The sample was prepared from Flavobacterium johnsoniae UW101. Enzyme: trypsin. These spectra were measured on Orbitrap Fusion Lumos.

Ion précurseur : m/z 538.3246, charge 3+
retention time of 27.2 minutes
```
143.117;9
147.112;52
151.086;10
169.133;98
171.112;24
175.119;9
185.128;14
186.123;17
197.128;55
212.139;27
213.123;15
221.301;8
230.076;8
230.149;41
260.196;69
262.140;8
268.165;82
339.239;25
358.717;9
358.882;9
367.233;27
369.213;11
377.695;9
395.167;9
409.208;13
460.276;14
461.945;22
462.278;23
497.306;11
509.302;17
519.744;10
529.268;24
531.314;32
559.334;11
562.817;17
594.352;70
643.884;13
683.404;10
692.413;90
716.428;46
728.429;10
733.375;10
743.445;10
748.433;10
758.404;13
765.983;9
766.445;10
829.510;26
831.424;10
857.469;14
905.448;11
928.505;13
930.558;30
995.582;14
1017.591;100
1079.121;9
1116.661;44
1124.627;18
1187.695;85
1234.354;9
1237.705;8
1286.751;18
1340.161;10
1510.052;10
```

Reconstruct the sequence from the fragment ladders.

Precursor: m/z 538.3246; charge: 3+; neutral mass: 1611.952 Da.

Starting from water plus a proton (19.018), the y series reads from the C-terminus:
y1 147.112: +128.094 = K
y2 260.196: +113.084 = L/I
y4 460.276: +200.080 = maybe A + E; order not shown
y5 531.314: +71.038 = A
y6 716.428: +185.114 = K(+57.02)
y7 829.510: +113.082 = L/I
y8 930.558: +101.048 = T
y9 1017.591: +87.033 = S
y10 1116.661: +99.070 = V
y11 1187.695: +71.034 = A
How far from the last y ion to MH+? 425.26 = unidentified residues

b ions, from the N-terminus, starting at a proton (1.007):
b2 230.149: +229.142 = maybe K + T; order not shown
b? 497.306: +267.157 = unidentified residues
b? 683.404: +186.098 = maybe W, or S + V; order not shown

From b 230.149, y 1187.695 and the neutral mass: 196.12 = maybe P + V; order not shown

These singly charged ions give only part of the sequence: (229.142 Da)(196.12 Da)AVSTLK(+57.02)A(200.080 Da)LK. Read L as L or I.

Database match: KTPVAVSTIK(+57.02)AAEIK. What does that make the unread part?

229.142 = KT (calculated 229.143)
196.12 = PV (calculated 196.121)
200.080 = AE (calculated 200.080)
The whole peptide comes to 1611.956 Da, against 1611.952 measured.

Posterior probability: 0.90
Fragment ions: y1 at 147.112 | y2 at 260.196 | y4 at 460.276 | y5 at 531.314 | y6 at 716.428 | y6 2+ at 358.717 | y7 at 829.510 | y8 at 930.558 | y9 at 1017.591 | y9 2+ at 509.302 | y10 at 1116.661 | y11 at 1187.695 | y11 2+ at 594.352 | y12 2+ at 643.884 | y13 2+ at 692.413 | y13 3+ at 461.945 | b2 at 230.149 | b5 at 497.306 | b7 at 683.404 | b2-H2O at 212.139 | b2-NH3 at 213.123 | b8-H2O at 766.445 | internal VA-CO at 143.117 | internal PV-CO at 169.133 | internal VA at 171.112 | internal PV at 197.128 | internal PVA at 268.165 | internal PVAV at 367.233 | internal TPVA at 369.213 | y13 3+ iso1 at 462.278